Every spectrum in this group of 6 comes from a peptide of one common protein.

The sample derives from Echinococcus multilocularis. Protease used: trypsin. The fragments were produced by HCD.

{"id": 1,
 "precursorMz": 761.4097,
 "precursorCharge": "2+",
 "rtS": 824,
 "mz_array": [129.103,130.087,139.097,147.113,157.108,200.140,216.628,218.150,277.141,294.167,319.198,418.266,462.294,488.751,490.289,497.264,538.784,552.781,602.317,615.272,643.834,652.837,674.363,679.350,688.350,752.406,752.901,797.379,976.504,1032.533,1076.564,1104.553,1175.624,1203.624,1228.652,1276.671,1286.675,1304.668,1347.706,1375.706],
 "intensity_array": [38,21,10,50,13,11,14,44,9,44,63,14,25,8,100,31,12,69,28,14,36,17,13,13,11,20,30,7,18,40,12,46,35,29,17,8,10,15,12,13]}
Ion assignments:
| m/z | ion |
|---|---|
| 129.103 | y1-H2O |
| 130.087 | y1-NH3 |
| 147.113 | y1 |
| 200.140 | y2-H2O |
| 218.150 | y2 |
| 277.141 | b2-NH3 |
| 294.167 | b2 |
| 319.198 | y3 |
| 418.266 | y4 |
| 462.294 | a4 |
| 488.751 | b10(2+) |
| 490.289 | b4 |
| 552.781 | b11(2+) |
| 602.317 | b12(2+) |
| 643.834 | b13-H2O(2+) |
| 652.837 | b13(2+) |
| 679.350 | b14-H2O(2+) |
| 752.406 | p-H2O(2+) |
| 752.901 | p-NH3(2+) |
| 976.504 | b10 |
| 1032.533 | y11 |
| 1076.564 | a11 |
| 1104.553 | b11 |
| 1175.624 | a12 |
| 1203.624 | b12 |
| 1228.652 | y13 |
| 1276.671 | a13 |
| 1304.668 | b13 |
| 1347.706 | y14-H2O |
| 1375.706 | b14 |
Sequence: RHPVPSSTGGQVTAK
Certainty: high, 99%

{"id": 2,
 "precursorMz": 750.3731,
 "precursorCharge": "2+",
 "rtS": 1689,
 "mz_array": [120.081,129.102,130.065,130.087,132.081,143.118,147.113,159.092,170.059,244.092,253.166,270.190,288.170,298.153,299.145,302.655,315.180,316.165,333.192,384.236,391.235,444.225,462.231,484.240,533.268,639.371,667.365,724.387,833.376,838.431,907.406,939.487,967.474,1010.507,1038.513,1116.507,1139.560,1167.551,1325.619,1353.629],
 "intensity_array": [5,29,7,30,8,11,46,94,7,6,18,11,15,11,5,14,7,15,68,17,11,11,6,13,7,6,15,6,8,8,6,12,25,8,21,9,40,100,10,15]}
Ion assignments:
| m/z | ion |
|---|---|
| 129.102 | y1-H2O |
| 130.087 | y1-NH3 |
| 147.113 | y1 |
| 159.092 | imm W |
| 244.092 | internal NE |
| 253.166 | b2-NH3 |
| 270.190 | b2 |
| 315.180 | y2-H2O |
| 316.165 | y2-NH3 |
| 333.192 | y2 |
| 384.236 | b3 |
| 444.225 | y3-H2O |
| 462.231 | y3 |
| 484.240 | b8(2+) |
| 533.268 | y4 |
| 639.371 | a5 |
| 667.365 | b5 |
| 724.387 | b6 |
| 833.376 | y7 |
| 838.431 | b7 |
| 967.474 | b8 |
| 1038.513 | b9 |
| 1116.507 | y9 |
| 1139.560 | a10 |
| 1167.551 | b10 |
| 1353.629 | b11 |
Sequence: IRNPWGNEAEWK
Certainty: high, 99%

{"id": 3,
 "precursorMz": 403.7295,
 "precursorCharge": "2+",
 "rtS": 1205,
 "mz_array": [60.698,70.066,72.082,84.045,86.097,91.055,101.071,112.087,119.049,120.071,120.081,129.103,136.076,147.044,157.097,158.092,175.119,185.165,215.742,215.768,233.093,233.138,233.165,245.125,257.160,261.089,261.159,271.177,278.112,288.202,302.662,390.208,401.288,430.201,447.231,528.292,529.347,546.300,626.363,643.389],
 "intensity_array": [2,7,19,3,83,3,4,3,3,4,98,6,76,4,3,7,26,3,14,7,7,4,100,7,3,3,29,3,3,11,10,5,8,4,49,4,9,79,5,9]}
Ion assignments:
| m/z | ion |
|---|---|
| 72.082 | imm V |
| 86.097 | imm L/I |
| 112.087 | imm R-NH3 |
| 120.081 | imm F |
| 129.103 | internal VG-CO |
| 157.097 | internal VG |
| 158.092 | y1-NH3 |
| 175.119 | y1 |
| 233.165 | a2 |
| 245.125 | y2-NH3 |
| 261.159 | b2 |
| 390.208 | y4 |
| 430.201 | y5-NH3 |
| 447.231 | y5 |
| 528.292 | y6-H2O |
| 546.300 | y6 |
Sequence: FIVGGASR
Certainty: high, 98%

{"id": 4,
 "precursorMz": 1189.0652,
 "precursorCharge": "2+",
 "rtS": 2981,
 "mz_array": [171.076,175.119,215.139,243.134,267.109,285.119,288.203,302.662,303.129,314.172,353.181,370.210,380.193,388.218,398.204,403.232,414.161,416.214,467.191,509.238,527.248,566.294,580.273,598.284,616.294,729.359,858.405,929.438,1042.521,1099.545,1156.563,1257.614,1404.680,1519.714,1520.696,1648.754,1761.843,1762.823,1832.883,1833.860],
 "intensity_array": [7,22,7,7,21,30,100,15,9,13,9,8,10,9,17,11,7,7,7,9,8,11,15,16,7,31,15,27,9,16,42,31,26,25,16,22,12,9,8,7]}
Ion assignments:
| m/z | ion |
|---|---|
| 175.119 | y1 |
| 215.139 | internal TI |
| 243.134 | internal IE |
| 285.119 | b4-H2O |
| 288.203 | y2 |
| 303.129 | b4 |
| 314.172 | internal IEA |
| 388.218 | a5 |
| 398.204 | b5-H2O |
| 403.232 | y3 |
| 416.214 | b5 |
| 527.248 | b6-H2O |
| 566.294 | y4 |
| 598.284 | b7-H2O |
| 616.294 | b7 |
| 729.359 | y5 |
| 929.438 | y7 |
| 1042.521 | y8 |
| 1099.545 | y9 |
| 1156.563 | y10 |
| 1257.614 | y11 |
| 1404.680 | y12 |
| 1519.714 | b16 |
| 1648.754 | b17 |
| 1761.843 | y15 |
| 1832.883 | y16 |
Sequence: GGSTIEALEDFTGGLAEYYDLR
Certainty: high, 99%

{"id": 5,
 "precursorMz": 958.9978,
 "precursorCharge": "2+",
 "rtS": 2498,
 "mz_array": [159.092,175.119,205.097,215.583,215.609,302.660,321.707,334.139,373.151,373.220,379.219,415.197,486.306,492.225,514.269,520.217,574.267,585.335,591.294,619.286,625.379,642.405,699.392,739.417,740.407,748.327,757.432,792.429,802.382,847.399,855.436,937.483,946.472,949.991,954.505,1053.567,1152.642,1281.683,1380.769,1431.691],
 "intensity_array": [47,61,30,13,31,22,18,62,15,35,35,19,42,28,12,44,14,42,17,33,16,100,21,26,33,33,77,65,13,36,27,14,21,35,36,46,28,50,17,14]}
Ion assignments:
| m/z | ion |
|---|---|
| 159.092 | imm W |
| 175.119 | y1 |
| 205.097 | b2 |
| 334.139 | b3 |
| 373.151 | internal GEW |
| 373.220 | y3 |
| 415.197 | internal EWV |
| 486.306 | y4 |
| 492.225 | a4 |
| 514.269 | internal WVEV |
| 520.217 | b4 |
| 585.335 | y10(2+) |
| 591.294 | a5 |
| 619.286 | b5 |
| 625.379 | y5-NH3 |
| 642.405 | y5 |
| 699.392 | y12(2+) |
| 739.417 | y6-H2O |
| 740.407 | y6-NH3 |
| 748.327 | b6 |
| 757.432 | y6 |
| 792.429 | y13(2+) |
| 847.399 | b7 |
| 855.436 | y7-NH3 |
| 946.472 | b8 |
| 949.991 | p-H2O(2+) |
| 954.505 | y8-NH3 |
| 1053.567 | y9-NH3 |
| 1152.642 | y10-NH3 |
| 1281.683 | y11-NH3 |
| 1431.691 | b12 |
Sequence: FGEWVEVVVDDRLPTR
Certainty: high, 98%

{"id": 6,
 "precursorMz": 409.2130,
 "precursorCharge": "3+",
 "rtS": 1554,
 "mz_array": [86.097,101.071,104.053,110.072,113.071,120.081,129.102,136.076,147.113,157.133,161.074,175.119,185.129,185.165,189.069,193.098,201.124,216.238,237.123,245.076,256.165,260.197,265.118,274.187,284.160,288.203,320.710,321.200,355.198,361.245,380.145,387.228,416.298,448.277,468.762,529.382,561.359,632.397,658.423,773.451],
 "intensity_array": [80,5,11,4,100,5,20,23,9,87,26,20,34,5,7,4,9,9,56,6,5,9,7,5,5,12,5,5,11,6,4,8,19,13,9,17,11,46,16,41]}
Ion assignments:
| m/z | ion |
|---|---|
| 86.097 | imm L/I |
| 104.053 | imm M |
| 136.076 | imm Y |
| 161.074 | a2 |
| 175.119 | y1 |
| 189.069 | b2 |
| 288.203 | y2 |
| 320.710 | y5-H2O(2+) |
| 321.200 | y5-NH3(2+) |
| 380.145 | internal TYD |
| 387.228 | y6(2+) |
| 416.298 | y3 |
| 468.762 | y7(2+) |
| 529.382 | y4 |
| 658.423 | y5 |
| 773.451 | y6 |
Sequence: GMTYDEIKIR
Certainty: high, 99%
Further peaks fit a co-eluting peptide: ALALSTLK (2+), giving y1 147.113, b2 185.129, b3 256.165, y2 260.197, y3 361.245, y4 448.277, y5 561.359, y6 632.397

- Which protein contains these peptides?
  Calpain A (EmuJ_000911200, A0A068Y9K5).

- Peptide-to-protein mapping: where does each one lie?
  RHPVPSSTGGQVTAK (85-99), GMTYDEIKIR (100-109), FIVGGASR (153-160), FGEWVEVVVDDRLPTR (212-227), GGSTIEALEDFTGGLAEYYDLR (263-284), IRNPWGNEAEWK (350-361).

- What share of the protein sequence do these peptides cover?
  The peptides include 83 of the 822 residues of the protein (10%).